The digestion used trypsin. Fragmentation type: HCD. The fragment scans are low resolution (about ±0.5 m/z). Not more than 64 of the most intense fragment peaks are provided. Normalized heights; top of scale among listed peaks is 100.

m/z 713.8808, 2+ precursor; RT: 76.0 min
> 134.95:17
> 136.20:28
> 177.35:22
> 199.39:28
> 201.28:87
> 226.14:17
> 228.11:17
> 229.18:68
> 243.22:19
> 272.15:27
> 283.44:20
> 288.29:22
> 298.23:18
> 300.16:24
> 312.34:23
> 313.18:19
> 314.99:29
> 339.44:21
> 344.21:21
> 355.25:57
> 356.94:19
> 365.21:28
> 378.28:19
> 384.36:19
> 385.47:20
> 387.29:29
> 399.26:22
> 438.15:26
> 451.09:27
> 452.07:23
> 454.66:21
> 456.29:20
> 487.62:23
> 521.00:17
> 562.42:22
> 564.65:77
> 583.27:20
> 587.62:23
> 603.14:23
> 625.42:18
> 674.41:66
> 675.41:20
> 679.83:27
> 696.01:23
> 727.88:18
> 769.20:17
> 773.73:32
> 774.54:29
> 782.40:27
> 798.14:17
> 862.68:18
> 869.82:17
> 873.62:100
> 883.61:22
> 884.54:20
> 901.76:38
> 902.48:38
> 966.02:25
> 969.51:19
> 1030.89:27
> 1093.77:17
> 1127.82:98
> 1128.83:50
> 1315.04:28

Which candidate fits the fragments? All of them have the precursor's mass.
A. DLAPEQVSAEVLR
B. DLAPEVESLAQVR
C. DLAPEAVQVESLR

Best fit: A
For the b and y ions, the match counts are 12 for A, 8 for B and 10 for C.

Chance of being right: 99%
Fragment ions:
201.28 a2
229.18 b2
272.15 a3
288.29 y2
300.16 b3
387.29 y3 or y7++
564.65 y10++
587.62 y5
674.41 y6
675.41 y6 13C
773.73 y7
883.61 y8-H2O or a9
901.76 y8
1030.89 y9
1127.82 y10
1128.83 y10 13C